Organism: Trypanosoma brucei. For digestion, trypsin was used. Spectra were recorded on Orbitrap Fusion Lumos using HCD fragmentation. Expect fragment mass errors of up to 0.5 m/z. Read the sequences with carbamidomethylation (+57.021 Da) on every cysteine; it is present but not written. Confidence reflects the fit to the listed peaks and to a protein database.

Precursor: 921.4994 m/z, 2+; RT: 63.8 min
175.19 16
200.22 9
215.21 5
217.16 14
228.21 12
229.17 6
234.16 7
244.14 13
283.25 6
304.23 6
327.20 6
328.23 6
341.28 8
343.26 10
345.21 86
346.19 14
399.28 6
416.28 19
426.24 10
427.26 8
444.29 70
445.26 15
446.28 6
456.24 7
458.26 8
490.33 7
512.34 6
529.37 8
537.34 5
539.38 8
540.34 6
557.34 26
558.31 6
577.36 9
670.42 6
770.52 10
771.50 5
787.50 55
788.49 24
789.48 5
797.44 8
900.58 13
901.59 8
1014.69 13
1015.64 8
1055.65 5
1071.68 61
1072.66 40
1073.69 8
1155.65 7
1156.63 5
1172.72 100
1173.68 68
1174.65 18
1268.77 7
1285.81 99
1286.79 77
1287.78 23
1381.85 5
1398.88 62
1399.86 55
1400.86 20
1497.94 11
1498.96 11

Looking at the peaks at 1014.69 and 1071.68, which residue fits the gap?
The gap comes to 56.99. The residue that fits is glycine (G), residue mass 57.02.

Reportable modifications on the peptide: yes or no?
No, none.

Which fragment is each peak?
y1 175.19
b2 217.16
y2 304.23
b3-H2O 327.20
b3 345.21
a4 416.28
b4-H2O 426.24
b4 444.29
b4 isotope 445.26
y3 490.33
a5 529.37
b5-H2O 539.38
b5 557.34
b5 isotope 558.31
y4 577.36
b6 670.42
y6-NH3 770.52
b7 771.50
y6 787.50
y6 isotope 788.49
y7 900.58
y7 isotope 901.59
y8 1014.69
y8 isotope 1015.64
b10 1055.65
y9 1071.68
y9 isotope 1072.66
y10-NH3 1155.65
y10-NH3 isotope 1156.63
y10 1172.72
y10 isotope 1173.68
y11-NH3 1268.77
y11 1285.81
y11 isotope 1286.79
y12-NH3 1381.85
y12 1398.88
y12 isotope 1399.86
y13 1497.94
y13 isotope 1498.96

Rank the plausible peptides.
TDQVIITGNLPLSWER
P(correct): 0.99
Other contenders: none in contention

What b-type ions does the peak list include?
b2, b3, b4, b5, b6, b7 and b10.

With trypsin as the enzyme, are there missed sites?
None present.

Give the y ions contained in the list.
y1, y2, y3, y4, y6, y7, y8, y9, y10, y11, y12 and y13.